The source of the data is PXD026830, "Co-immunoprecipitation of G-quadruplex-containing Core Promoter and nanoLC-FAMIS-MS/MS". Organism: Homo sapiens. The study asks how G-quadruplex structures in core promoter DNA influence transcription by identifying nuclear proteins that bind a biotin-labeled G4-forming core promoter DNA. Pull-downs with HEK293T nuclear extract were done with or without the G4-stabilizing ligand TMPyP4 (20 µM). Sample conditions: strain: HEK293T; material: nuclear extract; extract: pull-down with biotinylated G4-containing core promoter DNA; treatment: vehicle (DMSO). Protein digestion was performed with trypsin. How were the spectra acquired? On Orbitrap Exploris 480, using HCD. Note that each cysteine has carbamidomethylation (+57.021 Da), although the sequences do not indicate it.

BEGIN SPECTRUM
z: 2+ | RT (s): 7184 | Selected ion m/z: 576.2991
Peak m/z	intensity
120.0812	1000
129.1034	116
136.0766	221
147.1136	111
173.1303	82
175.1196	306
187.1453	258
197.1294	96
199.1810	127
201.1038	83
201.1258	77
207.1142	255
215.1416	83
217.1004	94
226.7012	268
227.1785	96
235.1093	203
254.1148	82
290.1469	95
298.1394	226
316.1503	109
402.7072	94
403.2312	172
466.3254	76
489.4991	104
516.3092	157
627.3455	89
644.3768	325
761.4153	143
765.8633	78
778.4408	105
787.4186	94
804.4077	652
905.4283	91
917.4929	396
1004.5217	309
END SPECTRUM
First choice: FSLCQLLDR
Match confidence: 99%
Mods: only the fixed ones | Elemental formula: C50H82N14O15S | Precursor error: +2.7 ppm | Intensity explained: 64% | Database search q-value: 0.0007 | Protein match: Gem-associated protein 4 (GEMIN4, P57678) | Position in protein: 699-707 | Taxon: Homo sapiens | Termini: one end was not made by the enzyme
Matched peaks:
* 120.0812 = Imm-F
* 173.1303 = SL-CO internal
* 175.1196 = y1
* 199.1810 = LL-CO internal
* 201.1258 = SL internal
* 207.1142 = a2
* 217.1004 = b2-H2O
* 227.1785 = LL internal
* 235.1093 = b2
* 290.1469 = y2
* 402.7072 = y6 2+
* 403.2312 = y3
* 627.3455 = y5-NH3
* 644.3768 = y5
* 804.4077 = y6
* 917.4929 = y7
* 1004.5217 = y8